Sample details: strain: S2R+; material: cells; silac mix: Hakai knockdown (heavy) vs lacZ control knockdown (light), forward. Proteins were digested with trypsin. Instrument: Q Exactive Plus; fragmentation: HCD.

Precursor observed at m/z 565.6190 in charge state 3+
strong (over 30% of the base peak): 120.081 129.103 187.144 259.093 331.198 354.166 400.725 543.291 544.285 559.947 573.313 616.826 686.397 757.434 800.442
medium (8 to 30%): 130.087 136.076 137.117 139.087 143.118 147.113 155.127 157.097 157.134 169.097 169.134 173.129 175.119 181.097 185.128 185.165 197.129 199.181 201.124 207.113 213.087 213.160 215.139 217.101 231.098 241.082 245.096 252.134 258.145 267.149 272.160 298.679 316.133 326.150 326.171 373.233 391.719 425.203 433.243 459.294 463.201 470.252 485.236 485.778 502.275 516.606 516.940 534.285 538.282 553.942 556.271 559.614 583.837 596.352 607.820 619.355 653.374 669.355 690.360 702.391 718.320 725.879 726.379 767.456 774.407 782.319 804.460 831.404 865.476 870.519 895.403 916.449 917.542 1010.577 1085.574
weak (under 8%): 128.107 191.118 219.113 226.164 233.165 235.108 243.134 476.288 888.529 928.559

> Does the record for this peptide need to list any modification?
Yes, namely oxidation on M1 and deamidation on N6.

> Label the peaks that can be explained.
[(147.11, "y_1 +K"), (331.20, "y_3 +PS"), (459.29, "y_4 +K"), (596.35, "y_5 +H"), (298.68, "y_5++"), (653.37, "y_6 +G"), (800.44, "y_7 +F"), (400.73, "y_7++"), (485.78, "y_9++ +GI"), (1085.57, "y_10 +N[Deamidated]"), (543.29, "y_10++"), (616.83, "y_11++ +F"), (690.36, "y_12++ +F"), (725.88, "y_13++ +A"), (774.41, "y_14++ +P"), (516.61, "y_14+++"), (245.10, "b_2 +M[Oxidation]P"), (316.13, "b_3 +A"), (463.20, "b_4 +F"), (782.32, "b_7 +FN[Deamidated]G"), (895.40, "b_8 +I"), (129.10, "y_1-H2O"), (130.09, "y_1-NH3"), (157.10, "y_3-H2O++"), (391.72, "y_7-H2O++"), (534.29, "y_10-H2O++"), (607.82, "y_11-H2O++"), (181.10, "b_2-CH4SO"), (252.13, "b_3-CH4SO"), (718.32, "b_7-CH4SO"), (831.40, "b_8-CH4SO"), (217.10, "a_2"), (544.29, "precursor-CH4SO+++"), (559.61, "precursor-H2O+++"), (559.95, "precursor-NH3+++"), (470.25, "int(FGHK)"), (120.08, "immonium F"), (516.94, "y_14+++ M+1"), (726.38, "y_13++ M+1")]

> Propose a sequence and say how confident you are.
M[Oxidation]PAFFN[Deamidated]GIFGHKPSK
Confidence in the match: almost certain
Close rivals: none found